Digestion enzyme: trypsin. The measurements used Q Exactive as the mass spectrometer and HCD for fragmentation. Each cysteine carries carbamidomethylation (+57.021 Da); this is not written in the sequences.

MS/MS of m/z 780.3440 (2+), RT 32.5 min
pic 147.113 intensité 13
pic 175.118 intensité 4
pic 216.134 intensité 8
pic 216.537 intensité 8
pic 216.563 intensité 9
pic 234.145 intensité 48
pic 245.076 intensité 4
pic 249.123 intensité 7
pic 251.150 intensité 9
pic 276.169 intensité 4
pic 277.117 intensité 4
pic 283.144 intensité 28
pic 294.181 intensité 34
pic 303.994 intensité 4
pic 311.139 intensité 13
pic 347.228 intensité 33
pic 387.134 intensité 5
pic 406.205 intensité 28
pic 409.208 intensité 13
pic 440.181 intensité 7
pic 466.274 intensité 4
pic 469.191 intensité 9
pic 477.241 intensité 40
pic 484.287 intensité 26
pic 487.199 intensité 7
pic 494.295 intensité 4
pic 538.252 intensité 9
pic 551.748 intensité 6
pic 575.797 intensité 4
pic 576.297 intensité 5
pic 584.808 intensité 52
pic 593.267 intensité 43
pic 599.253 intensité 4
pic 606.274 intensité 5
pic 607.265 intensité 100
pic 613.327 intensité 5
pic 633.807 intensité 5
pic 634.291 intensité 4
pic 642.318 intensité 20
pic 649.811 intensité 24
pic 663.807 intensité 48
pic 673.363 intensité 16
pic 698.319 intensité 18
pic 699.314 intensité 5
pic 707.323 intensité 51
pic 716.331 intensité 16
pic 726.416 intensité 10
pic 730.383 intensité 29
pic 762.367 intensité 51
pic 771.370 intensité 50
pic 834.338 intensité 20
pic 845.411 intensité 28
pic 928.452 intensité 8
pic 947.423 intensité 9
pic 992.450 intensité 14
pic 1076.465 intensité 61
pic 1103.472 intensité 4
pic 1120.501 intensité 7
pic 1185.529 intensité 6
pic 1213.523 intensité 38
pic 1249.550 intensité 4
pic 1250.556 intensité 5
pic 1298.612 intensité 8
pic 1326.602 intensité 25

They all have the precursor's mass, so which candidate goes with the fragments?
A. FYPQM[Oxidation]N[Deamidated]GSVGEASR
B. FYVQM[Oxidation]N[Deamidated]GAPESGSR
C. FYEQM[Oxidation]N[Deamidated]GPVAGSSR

Answer: C

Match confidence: confident, 99%
Annotated peaks:
ion	m/z
y1	175.118
a2	283.144
b2	311.139
y4	406.205
b3	440.181
y5	477.241
y11-H2O^2+	551.748
y7	673.363
y8	730.383
y9	845.411
y10-CH4SO	928.452
y10	992.450
y11-NH3	1103.472
y11	1120.501
y12	1249.550
y12 isotope	1250.556